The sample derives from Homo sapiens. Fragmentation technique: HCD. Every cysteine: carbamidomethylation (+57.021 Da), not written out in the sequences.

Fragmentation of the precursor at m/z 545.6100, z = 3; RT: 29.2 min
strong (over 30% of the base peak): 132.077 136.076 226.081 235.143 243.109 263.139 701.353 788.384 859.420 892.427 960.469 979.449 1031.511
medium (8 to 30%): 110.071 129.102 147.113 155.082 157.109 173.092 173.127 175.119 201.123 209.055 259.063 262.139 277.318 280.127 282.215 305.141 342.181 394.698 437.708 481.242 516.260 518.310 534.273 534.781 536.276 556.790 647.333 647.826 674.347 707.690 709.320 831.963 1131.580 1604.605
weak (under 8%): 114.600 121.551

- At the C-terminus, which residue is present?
  Residue: lysine (K).

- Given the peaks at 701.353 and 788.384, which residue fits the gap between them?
  Difference 87.031, in line with serine (S) (residue mass 87.032).

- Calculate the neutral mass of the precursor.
  Result 1633.808 Da; calc: (m/z − 1.00728) × 3.

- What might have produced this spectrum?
  NQVYVATASPARDDK (0.99)

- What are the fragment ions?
  y1 147.113; y2 262.139; y6 701.353; y7 788.384; y7++ 394.698; y8 859.420; y9 960.469; y10++ 516.260; y12++ 647.333; b2 243.109; b3 342.181; b10 1031.511; y1-H2O 129.102; y11-H2O++ 556.790; b2-NH3 226.081; internal-AT-H2O 155.082; internal-AT 173.092; internal-VY-CO 235.143; internal-VY 263.139; Imm-Y 136.076

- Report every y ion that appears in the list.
  y1, y2, y6, y7, y8, y9, y10 and y12.